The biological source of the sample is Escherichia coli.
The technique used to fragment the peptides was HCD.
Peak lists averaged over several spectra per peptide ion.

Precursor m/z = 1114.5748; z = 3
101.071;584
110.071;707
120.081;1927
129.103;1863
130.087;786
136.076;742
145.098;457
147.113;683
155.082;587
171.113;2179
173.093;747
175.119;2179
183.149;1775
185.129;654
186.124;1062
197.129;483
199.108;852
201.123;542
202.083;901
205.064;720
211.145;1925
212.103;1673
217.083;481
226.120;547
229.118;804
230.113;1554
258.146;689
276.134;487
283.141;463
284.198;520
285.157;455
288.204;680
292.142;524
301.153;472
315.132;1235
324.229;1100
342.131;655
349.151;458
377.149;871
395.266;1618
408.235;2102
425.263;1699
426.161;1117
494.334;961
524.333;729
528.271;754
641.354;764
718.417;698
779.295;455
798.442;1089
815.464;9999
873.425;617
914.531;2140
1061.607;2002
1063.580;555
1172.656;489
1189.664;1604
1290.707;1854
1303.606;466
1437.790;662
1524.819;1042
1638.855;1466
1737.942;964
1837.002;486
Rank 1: ATGM[+15.9949]TDADFGKPIIAVVNSFTQFVPGHVHLR [almost certain, 99%]
Chemical formula: C151H233N41O43S
Monoisotopic mass: 3340.7027 Da
Intensity explained: 83%
From protein: Dihydroxy-acid dehydratase (ilvD, P05791)
Protein positions: 24-54
Taxon: Escherichia coli
Stretches of unproven order: A1-T2, T5-D8, F9-A15, G26-H27
Fragment annotation: imm. Q = 101.071; imm. H = 110.071; imm. F = 120.081; a2+ = 145.098; b2-H2O+ = 155.082; internal AV = 171.113; b2+ = 173.093; y1+ = 175.119; internal PI-CO = 183.149; internal IA = 185.129; internal GK = 186.124; internal VP = 197.129; internal NS = 202.083; internal GM[+15.9949] = 205.064; internal PI = 211.145; b3-H2O+ = 212.103; internal TD = 217.083; b3+ = 230.113; internal QF = 276.134; internal VNS-H2O = 283.141; internal IAV = 284.198; y2+ = 288.204; internal PGH = 292.142; internal VNS = 301.153; internal PII = 324.229; a4+ = 349.151; b4+ = 377.149; internal PIIA = 395.266; y7++ = 408.235; y3+ = 425.263; internal PIIAV = 494.334; y4+ = 524.333; internal PGHVH = 528.271; internal PGHVHL = 641.354; y6+ = 718.417; b8+ = 779.295; y7-NH3+ = 798.442; y7+ = 815.464; y8+ = 914.531; y9+ = 1061.607; y10-NH3+ = 1172.656; y10+ = 1189.664; y11+ = 1290.707; b13-H2O+ = 1303.606; y12+ = 1437.790; y13+ = 1524.819; y14+ = 1638.855; y15+ = 1737.942; y16+ = 1837.002